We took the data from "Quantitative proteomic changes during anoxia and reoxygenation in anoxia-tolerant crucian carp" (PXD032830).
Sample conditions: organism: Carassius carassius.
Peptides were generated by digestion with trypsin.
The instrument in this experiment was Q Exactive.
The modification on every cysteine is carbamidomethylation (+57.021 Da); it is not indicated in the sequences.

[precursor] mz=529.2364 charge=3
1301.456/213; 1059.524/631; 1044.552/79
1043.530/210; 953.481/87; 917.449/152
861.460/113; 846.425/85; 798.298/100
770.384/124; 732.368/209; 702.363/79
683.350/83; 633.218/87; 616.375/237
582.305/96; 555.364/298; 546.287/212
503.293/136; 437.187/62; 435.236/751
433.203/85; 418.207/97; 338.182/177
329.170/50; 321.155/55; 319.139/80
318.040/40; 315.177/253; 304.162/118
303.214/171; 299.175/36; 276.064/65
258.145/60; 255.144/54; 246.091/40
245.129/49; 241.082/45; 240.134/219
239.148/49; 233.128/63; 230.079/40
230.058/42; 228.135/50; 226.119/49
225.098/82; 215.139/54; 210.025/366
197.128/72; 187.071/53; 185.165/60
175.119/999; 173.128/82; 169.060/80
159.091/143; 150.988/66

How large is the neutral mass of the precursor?
The calculation (m/z − 1.00728) × 3 returns 1584.687 Da.

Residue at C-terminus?
Arginine, i.e. R.

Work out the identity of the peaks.
175.12 (y1); 435.24 (y3); 338.18 (y2); 917.45 (y7); 770.38 (y6); 798.30 (b7-18); 418.21 (y3-17); 582.31 (y4); 683.35 (y5); 169.06 (b2-18); 321.16 (y2-17); 187.07 (b2)

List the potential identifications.
  EGEESHFSTFPYR 99%

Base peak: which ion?
mz=175.119; ion=y1; description=the last residue (R), charge 1+